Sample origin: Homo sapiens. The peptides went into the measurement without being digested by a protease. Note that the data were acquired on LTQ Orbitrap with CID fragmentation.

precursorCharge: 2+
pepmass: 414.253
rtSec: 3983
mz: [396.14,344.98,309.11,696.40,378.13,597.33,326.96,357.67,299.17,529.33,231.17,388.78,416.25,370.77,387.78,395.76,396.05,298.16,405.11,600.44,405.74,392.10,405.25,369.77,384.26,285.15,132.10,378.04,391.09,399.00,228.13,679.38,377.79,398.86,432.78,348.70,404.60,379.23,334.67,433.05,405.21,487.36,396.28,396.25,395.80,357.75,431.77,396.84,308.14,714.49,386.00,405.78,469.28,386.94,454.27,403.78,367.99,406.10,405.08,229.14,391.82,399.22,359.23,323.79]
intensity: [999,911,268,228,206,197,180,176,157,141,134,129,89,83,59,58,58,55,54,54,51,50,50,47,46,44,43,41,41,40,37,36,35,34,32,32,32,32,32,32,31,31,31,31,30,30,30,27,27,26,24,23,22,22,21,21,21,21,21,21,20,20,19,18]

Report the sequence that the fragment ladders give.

Precursor neutral mass is 826.491 Da (m/z 414.253, charge state 2+).

Starting from water plus a proton (19.018), the y series reads from the C-terminus:
y1 132.10: +113.08 = L/I
y2 231.17: +99.07 = V
y3 359.23: +128.06 = Q
y4 416.25: +57.02 = G
y5 529.33: +113.08 = L/I
MH+ - last y ion: 298.17 = an unresolved gap

b ladder as read from the N-terminus, with a proton (1.007) as the base:
b 299.17: +298.16 = an unresolved gap
b 469.28: +170.11 = a gap that could be A + V, or G + L/I
b 597.33: +128.05 = Q
b 696.40: +99.07 = V
How far from the last b ion to MH+ minus water? 113.09 = L/I

From these steps alone: (298.16 Da)LGQVL. Leu and Ile weigh the same, so both are written L.

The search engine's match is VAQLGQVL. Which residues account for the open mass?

- VAQ: calculated 298.164, observed 298.16
Peptide mass: 826.491 Da (calculated).

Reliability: 0.98
Assigned peaks: 132.10: y1, 231.17: y2, 359.23: y3, 416.25: y4, 529.33: y5, 299.17: b3, 469.28: b5, 597.33: b6, 696.40: b7, 399.22: y4-NH3, 679.38: b7-NH3, 405.25: precursor-H2O++, 405.74: precursor-NH3++, 285.15: internal GQV